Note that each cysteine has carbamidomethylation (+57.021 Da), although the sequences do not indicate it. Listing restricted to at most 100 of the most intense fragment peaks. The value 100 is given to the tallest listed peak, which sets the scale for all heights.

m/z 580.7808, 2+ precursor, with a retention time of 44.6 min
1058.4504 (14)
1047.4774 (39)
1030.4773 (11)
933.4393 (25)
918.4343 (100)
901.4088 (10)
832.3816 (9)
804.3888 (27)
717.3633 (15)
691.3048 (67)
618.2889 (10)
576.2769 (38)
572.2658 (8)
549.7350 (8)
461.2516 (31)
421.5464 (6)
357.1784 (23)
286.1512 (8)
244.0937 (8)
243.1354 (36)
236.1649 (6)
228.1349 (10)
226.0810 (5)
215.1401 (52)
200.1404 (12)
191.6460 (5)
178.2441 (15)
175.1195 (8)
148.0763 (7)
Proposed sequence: IENLDDGTQR [99%]
Modified residues: none
Calculated monoisotopic mass: 1159.5469 Da
Error: +0.1 ppm
Matched intensity: 78%
Cleavages seen: 7 of 9
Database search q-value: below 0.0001
Source protein: Muscle M-line assembly protein unc-89 (unc-89, O01761)
Residues: 3968-3977
Taxon: Caenorhabditis elegans
Residues the ladder does not order: G7-Q9
What each peak is: 175.1195 (y1), 200.1404 (int. NL-28), 215.1401 (a2), 228.1349 (int. NL), 243.1354 (b2), 244.0937 (int. EN), 286.1512 (y2-17), 357.1784 (b3), 461.2516 (y4), 572.2658 (parent-17(2+)), 576.2769 (y5), 691.3048 (y6), 804.3888 (y7), 901.4088 (y8-17), 918.4343 (y8), 1047.4774 (y9)

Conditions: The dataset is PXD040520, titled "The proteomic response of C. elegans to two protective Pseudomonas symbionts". The sample comes from Caenorhabditis elegans. Recorded for this sample: material: whole body; genotype: wild type; treatment: Pseudomonas lurida MYb11; time: 12 h post L4 (young adult); medium: peptone-free medium plates. Digest: trypsin. The fragmentation method was HCD, and the measurements were made on Orbitrap Fusion Lumos.